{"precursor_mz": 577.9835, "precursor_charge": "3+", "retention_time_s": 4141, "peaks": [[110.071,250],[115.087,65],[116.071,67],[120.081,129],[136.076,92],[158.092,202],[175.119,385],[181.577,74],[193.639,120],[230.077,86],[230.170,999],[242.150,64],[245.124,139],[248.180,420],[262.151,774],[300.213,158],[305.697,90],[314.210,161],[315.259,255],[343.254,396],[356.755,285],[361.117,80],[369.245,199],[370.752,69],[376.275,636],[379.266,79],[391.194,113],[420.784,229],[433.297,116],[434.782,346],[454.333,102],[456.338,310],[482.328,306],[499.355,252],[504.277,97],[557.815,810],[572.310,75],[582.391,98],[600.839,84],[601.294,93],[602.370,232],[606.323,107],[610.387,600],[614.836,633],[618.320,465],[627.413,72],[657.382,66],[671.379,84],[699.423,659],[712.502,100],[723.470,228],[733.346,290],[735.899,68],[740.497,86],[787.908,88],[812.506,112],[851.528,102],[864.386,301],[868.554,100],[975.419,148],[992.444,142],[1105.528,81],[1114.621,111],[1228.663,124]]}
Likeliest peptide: (+229.16)-RLQLQMDNLESR
Confidence in the match: secure, 99%
Modified residues: a TMT 6/10/11-plex tag on the N-terminus
Formula: C69[13C]4H127N22[15N]O23S
Precursor mass error: -0.8 ppm
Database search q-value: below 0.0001
Measured neutral mass: 1730.929 Da
Residues whose order the peaks leave open: none
Fragment annotation: 175.119 y1+ | 262.151 y2+ | 391.194 y3+ | 504.277 y4+ | 618.320 y5+ | 733.346 y6+ | 864.386 y7+ | 992.444 y8+ | 1105.528 y9+ | 193.639 b1++ | 499.355 b2+ | 627.413 b3+ | 314.210 b3++ | 740.497 b4+ | 370.752 b4++ | 868.554 b5+ | 434.782 b5++ | 1114.621 b7+ | 557.815 b7++ | 1228.663 b8+ | 614.836 b8++ | 671.379 b9++ | 735.899 b10++ | 158.092 y1-NH3+ | 245.124 y2-NH3+ | 601.294 y5-NH3+ | 975.419 y8-NH3+ | 482.328 b2-NH3+ | 610.387 b3-NH3+ | 305.697 b3-NH3++ | 723.470 b4-NH3+ | 851.528 b5-NH3+ | 606.323 b8-NH3++ | 712.502 a4+ | 572.310 prec-NH3+++ | 230.077 DN internal | 242.150 LQ internal | 361.117 MDN internal | 230.170 whole tag

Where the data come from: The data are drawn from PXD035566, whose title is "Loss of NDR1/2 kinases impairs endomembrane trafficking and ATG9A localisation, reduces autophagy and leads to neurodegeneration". In terms of species, the sample is from Mus musculus. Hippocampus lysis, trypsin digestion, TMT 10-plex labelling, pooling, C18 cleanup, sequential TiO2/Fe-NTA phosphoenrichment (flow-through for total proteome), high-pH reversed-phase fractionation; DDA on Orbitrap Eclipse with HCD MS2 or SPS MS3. Digested with trypsin. Acquisition: HCD on Orbitrap Eclipse.